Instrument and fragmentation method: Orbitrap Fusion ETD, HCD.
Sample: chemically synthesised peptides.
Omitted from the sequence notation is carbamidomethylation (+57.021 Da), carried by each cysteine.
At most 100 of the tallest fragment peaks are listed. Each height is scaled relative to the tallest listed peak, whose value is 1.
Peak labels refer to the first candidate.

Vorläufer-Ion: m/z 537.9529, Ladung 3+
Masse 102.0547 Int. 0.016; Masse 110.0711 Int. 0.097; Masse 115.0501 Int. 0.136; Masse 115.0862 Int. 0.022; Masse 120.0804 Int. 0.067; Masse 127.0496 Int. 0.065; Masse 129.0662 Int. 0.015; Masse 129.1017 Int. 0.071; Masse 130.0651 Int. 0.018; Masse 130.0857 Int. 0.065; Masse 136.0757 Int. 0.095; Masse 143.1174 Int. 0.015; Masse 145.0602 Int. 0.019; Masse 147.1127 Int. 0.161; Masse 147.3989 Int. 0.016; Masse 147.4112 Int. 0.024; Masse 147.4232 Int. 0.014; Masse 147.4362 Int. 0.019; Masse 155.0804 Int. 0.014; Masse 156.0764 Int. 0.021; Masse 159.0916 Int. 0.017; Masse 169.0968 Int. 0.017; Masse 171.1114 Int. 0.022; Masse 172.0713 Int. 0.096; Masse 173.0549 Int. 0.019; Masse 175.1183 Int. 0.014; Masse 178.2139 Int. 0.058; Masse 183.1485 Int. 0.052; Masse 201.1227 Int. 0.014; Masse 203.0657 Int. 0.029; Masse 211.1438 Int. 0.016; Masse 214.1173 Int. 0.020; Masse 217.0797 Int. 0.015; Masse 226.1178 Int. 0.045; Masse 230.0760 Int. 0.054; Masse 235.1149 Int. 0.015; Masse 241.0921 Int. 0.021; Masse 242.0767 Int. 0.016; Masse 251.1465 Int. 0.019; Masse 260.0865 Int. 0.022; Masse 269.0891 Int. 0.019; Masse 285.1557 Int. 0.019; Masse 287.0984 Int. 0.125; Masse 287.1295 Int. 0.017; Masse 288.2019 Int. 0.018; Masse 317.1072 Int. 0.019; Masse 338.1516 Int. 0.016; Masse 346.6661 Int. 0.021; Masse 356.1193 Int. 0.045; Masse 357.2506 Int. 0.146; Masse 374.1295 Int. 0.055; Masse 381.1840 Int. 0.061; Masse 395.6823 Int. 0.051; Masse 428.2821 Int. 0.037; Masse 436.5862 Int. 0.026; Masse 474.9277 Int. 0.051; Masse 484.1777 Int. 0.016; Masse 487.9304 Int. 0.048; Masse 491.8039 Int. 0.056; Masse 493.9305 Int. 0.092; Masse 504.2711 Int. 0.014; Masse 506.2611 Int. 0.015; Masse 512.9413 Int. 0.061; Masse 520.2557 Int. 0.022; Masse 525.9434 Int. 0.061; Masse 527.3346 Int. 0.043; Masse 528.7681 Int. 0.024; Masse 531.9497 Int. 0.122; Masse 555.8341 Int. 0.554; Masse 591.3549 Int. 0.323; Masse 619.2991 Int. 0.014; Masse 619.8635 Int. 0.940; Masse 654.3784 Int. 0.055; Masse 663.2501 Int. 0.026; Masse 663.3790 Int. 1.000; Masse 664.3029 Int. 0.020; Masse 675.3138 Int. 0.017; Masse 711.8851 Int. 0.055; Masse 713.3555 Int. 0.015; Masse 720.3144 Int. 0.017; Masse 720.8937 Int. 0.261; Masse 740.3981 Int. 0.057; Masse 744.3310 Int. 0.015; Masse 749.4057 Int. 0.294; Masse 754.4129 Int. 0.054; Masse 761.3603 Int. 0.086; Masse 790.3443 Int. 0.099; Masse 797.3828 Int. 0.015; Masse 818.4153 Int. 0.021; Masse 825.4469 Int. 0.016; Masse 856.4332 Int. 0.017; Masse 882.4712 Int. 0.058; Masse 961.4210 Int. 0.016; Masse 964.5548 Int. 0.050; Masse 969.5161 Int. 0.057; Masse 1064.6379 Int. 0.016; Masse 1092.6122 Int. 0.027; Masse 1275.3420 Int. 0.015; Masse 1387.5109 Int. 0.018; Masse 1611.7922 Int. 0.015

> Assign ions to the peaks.
102.0547,immonium E
115.0501,b2
127.0496,internal SG-18
129.0662,internal GA
129.1017,y1-18
130.0857,y1-17
143.1174,internal VA-28
145.0602,internal SG
147.1127,y1
169.0968,internal AP
171.1114,internal VA
172.0713,b3
173.0549,internal GD
183.1485,internal PI-28
203.0657,internal DS
211.1438,internal PI
230.0760,internal GGD
242.0767,internal GDS-18
260.0865,internal GDS
269.0891,b4-18
287.0984,b4
317.1072,internal GGDS
356.1193,b5-18
357.2506,y3
374.1295,b5
428.2821,y4
484.1777,b7-18
491.8039,y9^2+
531.9497,p-18^3+
555.8341,y11^2+
591.3549,y12^2+
619.2991,b15-18^2+
619.8635,y13^2+
654.3784,y14-18^2+
663.3790,y14^2+
711.8851,y15-18^2+
720.8937,y15^2+
740.3981,y16-18^2+
749.4057,y16^2+

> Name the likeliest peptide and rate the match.
GGGDSGAGALERGVAPIK - 99%